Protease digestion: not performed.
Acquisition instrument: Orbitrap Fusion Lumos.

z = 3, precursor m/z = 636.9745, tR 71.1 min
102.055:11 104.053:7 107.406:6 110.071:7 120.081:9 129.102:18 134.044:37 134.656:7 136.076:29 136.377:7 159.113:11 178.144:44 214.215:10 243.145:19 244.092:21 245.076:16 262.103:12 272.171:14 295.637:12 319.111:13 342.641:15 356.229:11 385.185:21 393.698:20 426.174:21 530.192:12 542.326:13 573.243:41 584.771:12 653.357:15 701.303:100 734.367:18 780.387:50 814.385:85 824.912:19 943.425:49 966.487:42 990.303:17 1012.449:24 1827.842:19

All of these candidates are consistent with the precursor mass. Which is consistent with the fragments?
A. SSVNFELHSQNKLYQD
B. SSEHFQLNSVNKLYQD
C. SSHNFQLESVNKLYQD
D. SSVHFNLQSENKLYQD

C (SSHNFQLESVNKLYQD). How many b and y ions does each candidate match? 3 for A, 5 for B, 9 for C and 3 for D.

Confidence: 0.99
Fragment ions: imm. E 102.055, imm. H 110.071, imm. F 120.081, y1 134.044, imm. Y 136.076, int. NK 243.145, y2-H2O 244.092, y2-NH3 245.076, y2 262.103, b6-NH3(2+) 342.641, int. NKL 356.229, b4 426.174, b5 573.243, b6 701.303, b13-NH3(2+) 734.367, y6 780.387, b7 814.385, b8 943.425, y8 966.487, b9-H2O 1012.449